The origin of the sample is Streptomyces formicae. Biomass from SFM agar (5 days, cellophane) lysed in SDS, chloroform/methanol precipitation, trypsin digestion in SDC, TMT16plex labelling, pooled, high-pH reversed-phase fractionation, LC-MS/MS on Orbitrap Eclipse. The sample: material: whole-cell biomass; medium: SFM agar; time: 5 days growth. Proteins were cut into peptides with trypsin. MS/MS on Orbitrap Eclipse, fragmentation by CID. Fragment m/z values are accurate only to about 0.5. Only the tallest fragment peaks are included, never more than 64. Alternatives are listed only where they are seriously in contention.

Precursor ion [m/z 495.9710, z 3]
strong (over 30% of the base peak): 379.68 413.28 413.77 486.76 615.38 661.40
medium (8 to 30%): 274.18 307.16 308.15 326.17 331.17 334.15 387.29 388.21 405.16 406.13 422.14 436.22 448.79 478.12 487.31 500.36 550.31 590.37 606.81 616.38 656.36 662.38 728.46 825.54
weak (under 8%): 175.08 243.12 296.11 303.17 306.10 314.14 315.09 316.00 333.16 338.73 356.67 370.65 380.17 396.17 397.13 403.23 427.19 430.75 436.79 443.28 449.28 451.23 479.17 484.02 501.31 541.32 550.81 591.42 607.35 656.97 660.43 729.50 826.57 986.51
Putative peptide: (+304.21)-GLDAPLDLIVR [almost certain, 99%]
PTMs: a TMTpro tag on the N-terminus
Chemical formula: C61[13C]7H117N15[15N]2O19
Calculated monoisotopic mass: 1484.8887 Da
Mass error: +1.6 ppm
Bonds covered: 8 of 10
Organism: Streptomyces formicae
Residues whose order the peaks leave open: G1-D3
Marked peaks: 175.08 [y1], 274.18 [y2], 387.29 [y3], 500.36 [y4], 615.38 [y5], 308.15 [y5^2], 728.46 [y6], 825.54 [y7], 413.28 [y7^2], 448.79 [y8^2], 590.37 [b3], 661.40 [b4], 331.17 [b4^2], 379.68 [b5^2], 436.22 [b6^2], 986.51 [b7], 550.31 [b8^2], 606.81 [b9^2], 656.36 [b10^2], 541.32 [b8-18^2], 501.31 [y4 isotope], 591.42 [b3 isotope], 616.38 [y5 isotope], 662.38 [b4 isotope], 729.50 [y6 isotope], 826.57 [y7 isotope]